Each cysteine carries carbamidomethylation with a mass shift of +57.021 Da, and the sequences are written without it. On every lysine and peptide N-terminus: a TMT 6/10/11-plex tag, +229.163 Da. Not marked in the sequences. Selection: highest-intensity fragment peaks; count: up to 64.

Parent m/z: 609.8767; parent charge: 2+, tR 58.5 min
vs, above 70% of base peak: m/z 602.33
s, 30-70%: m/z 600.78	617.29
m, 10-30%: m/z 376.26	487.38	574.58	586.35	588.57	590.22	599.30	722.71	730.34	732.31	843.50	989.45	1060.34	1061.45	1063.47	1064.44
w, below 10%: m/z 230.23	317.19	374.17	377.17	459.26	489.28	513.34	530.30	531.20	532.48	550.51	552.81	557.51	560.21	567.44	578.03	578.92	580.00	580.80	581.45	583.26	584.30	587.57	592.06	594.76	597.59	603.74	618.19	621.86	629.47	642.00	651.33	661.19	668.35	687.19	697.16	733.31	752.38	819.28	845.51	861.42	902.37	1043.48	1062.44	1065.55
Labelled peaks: 376.26 (y1 +K), 489.28 (y2 +I), 617.29 (y3 +Q), 732.31 (y4 +D), 845.51 (y5 +L), 902.37 (y6 +G), 317.19 (b1 +S), 374.17 (b2 +G), 487.38 (b3 +L), 602.33 (b4 +D), 730.34 (b5 +Q), 843.50 (b6 +I), 599.30 (y3-H2O), 459.26 (a3), 600.78 (precursor-H2O++), 377.17 (y1 isotope), 618.19 (y3 isotope), 733.31 (y4 isotope)
Proposed peptides:
1. SGLDQIK - 99%
Mods: only the fixed ones; Molecular formula: C48[13C]8H97N11[15N]2O16; Backbone bonds with an ion: 6 of 6; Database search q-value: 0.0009; Protein: HECT domain E3 ubiquitin protein ligase 4 (Hectd4, E9Q2E4); Observed mass: 1217.739 Da; Residues whose order the peaks leave open: none

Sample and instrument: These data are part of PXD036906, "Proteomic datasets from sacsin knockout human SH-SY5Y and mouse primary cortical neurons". Taxonomy: Mus musculus. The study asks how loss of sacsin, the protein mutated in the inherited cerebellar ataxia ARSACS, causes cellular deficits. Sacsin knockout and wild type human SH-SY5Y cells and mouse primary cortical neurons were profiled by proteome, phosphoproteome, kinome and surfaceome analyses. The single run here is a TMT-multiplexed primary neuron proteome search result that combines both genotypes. The protease used was trypsin. Acquired with CID fragmentation. Low-resolution MS/MS; allow 0.5 m/z on fragment masses.